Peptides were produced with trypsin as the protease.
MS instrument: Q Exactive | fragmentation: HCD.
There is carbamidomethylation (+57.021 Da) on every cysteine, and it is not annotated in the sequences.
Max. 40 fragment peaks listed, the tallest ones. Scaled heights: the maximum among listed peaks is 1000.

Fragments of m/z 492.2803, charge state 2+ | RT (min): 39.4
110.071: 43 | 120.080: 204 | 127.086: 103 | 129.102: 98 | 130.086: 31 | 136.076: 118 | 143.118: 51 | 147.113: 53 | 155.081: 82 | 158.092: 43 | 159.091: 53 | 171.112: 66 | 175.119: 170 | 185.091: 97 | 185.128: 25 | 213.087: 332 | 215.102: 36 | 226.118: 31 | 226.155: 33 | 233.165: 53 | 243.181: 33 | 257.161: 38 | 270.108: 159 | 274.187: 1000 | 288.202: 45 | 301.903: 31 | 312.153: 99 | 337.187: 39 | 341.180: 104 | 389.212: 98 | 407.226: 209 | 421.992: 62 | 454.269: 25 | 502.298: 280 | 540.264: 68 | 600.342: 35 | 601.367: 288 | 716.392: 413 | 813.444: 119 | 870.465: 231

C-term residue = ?
That is arginine (R).

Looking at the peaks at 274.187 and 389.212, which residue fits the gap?
The distance between the peaks is 115.025, which fits the residue mass of aspartate (D), 115.027.

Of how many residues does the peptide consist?
A total of 9 residues.

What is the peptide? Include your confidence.
LGPDVLDVR
Estimated confidence: 0.99
Alternative assignments: nothing close

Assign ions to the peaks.
int GP-CO: 127.086
a_2: 143.118
int GP: 155.081
y_1-NH3: 158.092
b_2: 171.112
y_1: 175.119
int PD-CO: 185.091
int PD: 213.087
int DV: 215.102
y_2-NH3: 257.161
int GPD: 270.108
y_2: 274.187
int PDV: 312.153
y_3: 389.212
y_7++: 407.226
y_4: 502.298
int PDVLD: 540.264
y_5: 601.367
y_6: 716.392
y_7: 813.444
y_8: 870.465

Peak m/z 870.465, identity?
The identity of the m/z 870.465 peak is y_8: the last 8 residues (GPDVLDVR), charge 1+.